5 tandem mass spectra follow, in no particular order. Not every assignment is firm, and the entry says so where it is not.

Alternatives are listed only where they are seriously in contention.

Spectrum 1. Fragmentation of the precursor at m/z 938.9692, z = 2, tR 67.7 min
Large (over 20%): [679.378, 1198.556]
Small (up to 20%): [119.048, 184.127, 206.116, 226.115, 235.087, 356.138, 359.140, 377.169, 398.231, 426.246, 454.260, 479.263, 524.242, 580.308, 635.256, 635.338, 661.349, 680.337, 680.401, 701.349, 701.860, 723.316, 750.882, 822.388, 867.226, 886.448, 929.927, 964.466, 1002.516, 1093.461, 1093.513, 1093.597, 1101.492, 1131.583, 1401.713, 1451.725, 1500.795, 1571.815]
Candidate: VTPQPGVPPEEAGAAVAAES
Conf.: 90%
Chemical formula: C81H129N21O30; Explained intensity: 69%; Peptide ends: one end was not made by the enzyme; Order taken from the database: V1-Q4, P5-G6, P9-E10, A12-A15, A18-S20
Interpreted peaks: y4 = 377.17 | internal PQPGV = 479.26 | internal PPEEA = 524.24 | b6 = 580.31 | b7 = 679.38 | b10 = 1002.52 | y12 = 1101.49 | b11 = 1131.58 | y13 = 1198.56 | b15 = 1401.71 | y16 = 1451.73 | b16 = 1500.80 | b17 = 1571.82

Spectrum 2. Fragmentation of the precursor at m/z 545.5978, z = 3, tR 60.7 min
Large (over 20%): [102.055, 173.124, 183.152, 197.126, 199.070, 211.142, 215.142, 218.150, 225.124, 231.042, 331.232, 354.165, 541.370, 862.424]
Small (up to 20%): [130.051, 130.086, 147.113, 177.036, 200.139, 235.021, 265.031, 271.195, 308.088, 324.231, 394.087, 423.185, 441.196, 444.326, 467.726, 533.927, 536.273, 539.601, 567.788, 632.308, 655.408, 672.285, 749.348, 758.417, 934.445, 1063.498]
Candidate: ELESIC[+305.0682]NPIIAK
Conf.: 90%
Chemical formula: C68H115N17O25S2; Explained intensity: 54%; Order taken from the database: E1-E3, S4-I5
Interpreted peaks: a1 = 102.06 | y1-17 = 130.09 | y1 = 147.11 | y2-18 = 200.14 | internal PI = 211.14 | a2 = 215.14 | y2 = 218.15 | b2-18 = 225.12 | internal PII = 324.23 | y3 = 331.23 | b3-18 = 354.17 | b4-18 = 441.20 | y4 = 444.33 | precursor-18^3 = 539.60 | y5 = 541.37 | y9^2 = 632.31 | y6 = 655.41 | y7 = 1063.50

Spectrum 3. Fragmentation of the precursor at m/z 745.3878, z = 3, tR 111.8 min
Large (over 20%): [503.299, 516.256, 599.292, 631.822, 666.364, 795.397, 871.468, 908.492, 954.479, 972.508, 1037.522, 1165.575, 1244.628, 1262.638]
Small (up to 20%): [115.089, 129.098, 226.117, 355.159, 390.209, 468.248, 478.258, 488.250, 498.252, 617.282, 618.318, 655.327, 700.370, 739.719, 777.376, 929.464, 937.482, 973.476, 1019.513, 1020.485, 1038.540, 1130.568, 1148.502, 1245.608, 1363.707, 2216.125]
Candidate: QVKPPSSFTPQEIEYLTNR
Conf.: 99%
Chemical formula: C100H156N26O32; Explained intensity: 73%; Peptide ends: one end was not made by the enzyme; Order taken from the database: Q1-F8, T17-R19
Interpreted peaks: internal PQ = 226.12 | internal PQE = 355.16 | y3 = 390.21 | internal PQEI = 468.25 | y4 = 503.30 | y10^2 = 631.82 | b12-17^2 = 655.33 | y5 = 666.36 | precursor-17^3 = 739.72 | y6-18 = 777.38 | y6 = 795.40 | b8 = 871.47 | y7 = 908.49 | b9 = 972.51 | y8-18 = 1019.51 | y8-17 = 1020.49 | y8 = 1037.52 | y9 = 1165.58 | y10-18 = 1244.63 | y10-17 = 1245.61 | y10 = 1262.64 | y11 = 1363.71

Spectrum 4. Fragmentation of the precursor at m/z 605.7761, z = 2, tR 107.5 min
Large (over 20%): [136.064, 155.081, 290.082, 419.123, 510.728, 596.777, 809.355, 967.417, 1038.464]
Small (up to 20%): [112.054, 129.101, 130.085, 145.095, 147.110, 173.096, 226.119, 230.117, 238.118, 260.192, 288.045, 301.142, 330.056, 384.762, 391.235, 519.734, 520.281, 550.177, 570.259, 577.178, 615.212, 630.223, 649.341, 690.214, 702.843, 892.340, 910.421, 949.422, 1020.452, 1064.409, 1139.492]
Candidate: ATAGTC[+57.0215]EEMIK
Conf.: 50%
Other possibilities: ATAGTC[+57.0215]EEMLK (50%)
Interpreted peaks under the best match: y1-18 = 129.10 | y1-17 = 130.09 | a2 = 145.10 | b2-18 = 155.08 | b3-18 = 226.12 | y2 = 260.19 | internal C[+57.0215]E = 290.08 | y3 = 391.24 | internal C[+57.0215]EE = 419.12 | y9-18^2 = 510.73 | y9^2 = 519.73 | y4 = 520.28 | y10^2 = 570.26 | precursor-18^2 = 596.78 | y6 = 809.36 | y8-18 = 949.42 | y8 = 967.42 | y9-18 = 1020.45 | y9 = 1038.46 | y10 = 1139.49

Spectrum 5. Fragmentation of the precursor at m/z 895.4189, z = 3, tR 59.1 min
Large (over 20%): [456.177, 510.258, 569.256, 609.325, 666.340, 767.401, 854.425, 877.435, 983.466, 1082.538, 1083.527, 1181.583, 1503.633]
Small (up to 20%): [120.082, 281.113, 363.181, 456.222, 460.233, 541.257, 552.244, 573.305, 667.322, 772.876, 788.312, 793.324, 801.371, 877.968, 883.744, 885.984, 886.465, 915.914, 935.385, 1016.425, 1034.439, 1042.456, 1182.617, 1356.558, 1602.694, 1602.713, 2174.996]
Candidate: NPEDIPW[+3.9949]GEAGADFVVESTGVFTDK
Conf.: 85%
Other possibilities: something else (15%)
Chemical formula: C119H174N28O43; Explained intensity: 71%; Order taken from the database: N1-D4, P6-E9, A10-D13, T23-K25
Interpreted peaks: immonium F = 120.08 | y3 = 363.18 | b4 = 456.18 | y4 = 510.26 | b5 = 569.26 | y5 = 609.33 | y6 = 666.34 | y7 = 767.40 | y8 = 854.43 | y17-18^2 = 877.44 | y9 = 983.47 | b9 = 1042.46 | y10 = 1082.54 | y11 = 1181.58 | b13 = 1356.56 | b14 = 1503.63 | b15 = 1602.71 | b21 = 2175.00

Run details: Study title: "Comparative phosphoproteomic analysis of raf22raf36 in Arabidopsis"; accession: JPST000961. The sample comes from Arabidopsis thaliana. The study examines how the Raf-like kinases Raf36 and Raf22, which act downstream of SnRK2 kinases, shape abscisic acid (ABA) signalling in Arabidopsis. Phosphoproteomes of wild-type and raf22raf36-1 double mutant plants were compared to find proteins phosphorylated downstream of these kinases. Phosphopeptide-enriched protein digests from Arabidopsis plants analysed by LC-MS/MS on a TripleTOF 5600. Protease: trypsin. Mass spectrometer: TripleTOF 5600.